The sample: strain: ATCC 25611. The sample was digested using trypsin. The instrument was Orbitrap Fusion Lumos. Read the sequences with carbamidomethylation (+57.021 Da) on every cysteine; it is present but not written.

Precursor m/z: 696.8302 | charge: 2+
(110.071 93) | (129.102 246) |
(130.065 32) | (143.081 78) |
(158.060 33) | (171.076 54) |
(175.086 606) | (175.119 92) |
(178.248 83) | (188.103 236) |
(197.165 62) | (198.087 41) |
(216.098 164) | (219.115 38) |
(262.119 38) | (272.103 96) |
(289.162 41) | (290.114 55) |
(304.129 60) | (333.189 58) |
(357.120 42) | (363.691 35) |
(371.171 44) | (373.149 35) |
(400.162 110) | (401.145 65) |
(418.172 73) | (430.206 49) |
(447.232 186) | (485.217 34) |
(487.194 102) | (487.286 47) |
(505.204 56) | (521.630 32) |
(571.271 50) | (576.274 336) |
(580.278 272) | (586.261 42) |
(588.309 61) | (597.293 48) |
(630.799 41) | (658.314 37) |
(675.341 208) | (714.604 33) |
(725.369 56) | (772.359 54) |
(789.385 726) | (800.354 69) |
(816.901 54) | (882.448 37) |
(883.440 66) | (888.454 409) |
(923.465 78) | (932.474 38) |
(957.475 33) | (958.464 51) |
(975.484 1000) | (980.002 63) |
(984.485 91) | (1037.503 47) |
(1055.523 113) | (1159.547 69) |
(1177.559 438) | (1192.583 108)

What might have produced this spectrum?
{"NTW[Oxidation]SVNVENGTR": "90%"}

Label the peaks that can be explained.
y(9) 975.484 | y(7) 789.385 | y(10) 1177.559 | y(8) 888.454 | y(5) 576.274 | y(10)-H2O 2+ 580.278 | a(2) 188.103 | y(6) 675.341 | y(4) 447.232 | b(2) 216.098 | b(3)-H2O 400.162 | b(4)-H2O 487.194 | int(W[Oxidation]S-H2O) 272.103 | y(1) 175.119 | b(3) 418.172 | b(7)-NH3 800.354 | y(10)-H2O 1159.547 | b(3)-NH3 401.145 | int(TW[Oxidation]) 304.129 | y(3) 333.189 | b(4) 505.204 | int(W[Oxidation]S) 290.114 | y(7)-NH3 772.359 | y(9)-NH3 958.464 | y(4)-NH3 430.206 | b(5)-H2O 586.261 | y(11)-H2O 2+ 630.799 | b(2)-H2O 198.087 | int(W[Oxidation]S-CO) 262.119 | y(6)-NH3 658.314 | y(9)-H2O 957.475

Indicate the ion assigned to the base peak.
It is y(9) at m/z 975.484: the last 9 residues (SVNVENGTR), charge 1+.

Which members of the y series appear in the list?
y1, y3, y4, y5, y6, y7, y8, y9 and y10.

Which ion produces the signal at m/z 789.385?
m/z 789.385 = y(7); the last 7 residues (NVENGTR), charge 1+.

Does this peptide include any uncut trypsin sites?
No.